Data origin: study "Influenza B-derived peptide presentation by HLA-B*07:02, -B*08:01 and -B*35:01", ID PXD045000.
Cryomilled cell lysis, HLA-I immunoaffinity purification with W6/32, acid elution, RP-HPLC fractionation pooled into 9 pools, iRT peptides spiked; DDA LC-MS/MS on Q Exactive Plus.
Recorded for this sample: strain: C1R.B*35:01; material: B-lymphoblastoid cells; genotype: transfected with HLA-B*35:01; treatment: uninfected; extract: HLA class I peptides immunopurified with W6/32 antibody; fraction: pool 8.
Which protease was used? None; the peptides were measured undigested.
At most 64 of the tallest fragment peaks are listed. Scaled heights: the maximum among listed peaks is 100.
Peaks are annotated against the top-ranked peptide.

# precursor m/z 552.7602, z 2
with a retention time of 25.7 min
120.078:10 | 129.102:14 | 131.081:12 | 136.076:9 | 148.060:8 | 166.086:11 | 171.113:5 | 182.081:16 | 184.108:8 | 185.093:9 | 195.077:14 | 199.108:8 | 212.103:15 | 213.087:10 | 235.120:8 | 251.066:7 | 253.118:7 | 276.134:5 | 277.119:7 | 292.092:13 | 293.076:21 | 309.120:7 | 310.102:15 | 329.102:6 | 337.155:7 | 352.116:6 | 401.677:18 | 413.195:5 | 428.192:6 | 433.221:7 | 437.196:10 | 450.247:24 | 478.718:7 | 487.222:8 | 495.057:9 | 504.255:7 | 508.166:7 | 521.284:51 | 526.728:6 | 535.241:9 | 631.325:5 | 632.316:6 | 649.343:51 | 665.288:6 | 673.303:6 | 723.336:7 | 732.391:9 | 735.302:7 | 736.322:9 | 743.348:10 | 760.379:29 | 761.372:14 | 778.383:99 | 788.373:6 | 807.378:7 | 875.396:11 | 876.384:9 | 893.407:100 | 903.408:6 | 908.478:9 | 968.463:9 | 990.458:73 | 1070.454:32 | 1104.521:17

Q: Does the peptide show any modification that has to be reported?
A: No modification to report.

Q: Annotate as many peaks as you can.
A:
mz,ion
166.086,y1 +F
450.247,y3 +RQ
521.284,y4 +A
649.343,y5 +Q
778.383,y6 +E
893.407,y7 +D
990.458,y8 +P
212.103,b2 +NP
276.134,y2-18
277.119,y2-17
433.221,y3-17
504.255,y4-17
632.316,y5-17
760.379,y6-18
875.396,y7-18
876.384,y7-17
487.222,y8-17^2
195.077,b2-17
309.120,b3-18
310.102,b3-17
184.108,a2
185.093,int PD-28
213.087,int PD
120.078,imm F

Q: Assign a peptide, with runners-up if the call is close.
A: NPDEQARQF
Estimated probability: 99%

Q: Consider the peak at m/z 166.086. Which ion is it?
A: Ion y1 is the peak at m/z 166.086: the last residue (F), charge 1+.

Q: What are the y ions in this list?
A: y1, y3, y4, y5, y6, y7 and y8.

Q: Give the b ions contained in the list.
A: b2.

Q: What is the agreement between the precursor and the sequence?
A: That is an error of +5.7 ppm, since the calculated m/z is 552.7571.